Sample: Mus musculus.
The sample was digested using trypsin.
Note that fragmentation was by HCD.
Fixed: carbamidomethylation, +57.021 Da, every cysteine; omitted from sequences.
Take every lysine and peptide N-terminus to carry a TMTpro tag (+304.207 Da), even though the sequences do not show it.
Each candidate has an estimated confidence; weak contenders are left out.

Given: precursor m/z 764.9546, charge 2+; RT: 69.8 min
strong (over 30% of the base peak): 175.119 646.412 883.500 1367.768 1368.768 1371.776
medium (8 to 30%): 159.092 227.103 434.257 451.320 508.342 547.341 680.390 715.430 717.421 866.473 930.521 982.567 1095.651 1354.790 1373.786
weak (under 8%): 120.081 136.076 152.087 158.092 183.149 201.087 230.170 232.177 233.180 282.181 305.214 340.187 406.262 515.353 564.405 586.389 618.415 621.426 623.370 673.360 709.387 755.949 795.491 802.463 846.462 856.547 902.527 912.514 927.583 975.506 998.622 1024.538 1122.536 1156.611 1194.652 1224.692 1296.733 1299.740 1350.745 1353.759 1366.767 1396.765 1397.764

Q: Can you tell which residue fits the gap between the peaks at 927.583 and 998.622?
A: The step is 71.039; alanine (A) has residue mass 71.037 and matches it.

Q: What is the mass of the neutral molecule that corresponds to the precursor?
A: 1527.895 Da, from (m/z − 1.00728) × 2.

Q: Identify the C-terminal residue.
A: The residue is arginine (R).

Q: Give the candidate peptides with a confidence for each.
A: ELVPIAAQLDR - 99%

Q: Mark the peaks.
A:
| m/z | ion |
|---|---|
| 175.119 | y1 |
| 673.360 | y6 |
| 883.500 | y8 |
| 982.567 | y9 |
| 1095.651 | y10 |
| 434.257 | b1 |
| 547.341 | b2 |
| 646.412 | b3 |
| 856.547 | b5 |
| 927.583 | b6 |
| 998.622 | b7 |
| 1354.790 | b10 |
| 158.092 | y1-NH3 |
| 866.473 | y8-NH3 |
| 406.262 | a1 |
| 618.415 | a3 |
| 755.949 | precursor-H2O++ |
| 282.181 | PIA internal |
| 305.214 | intact tag |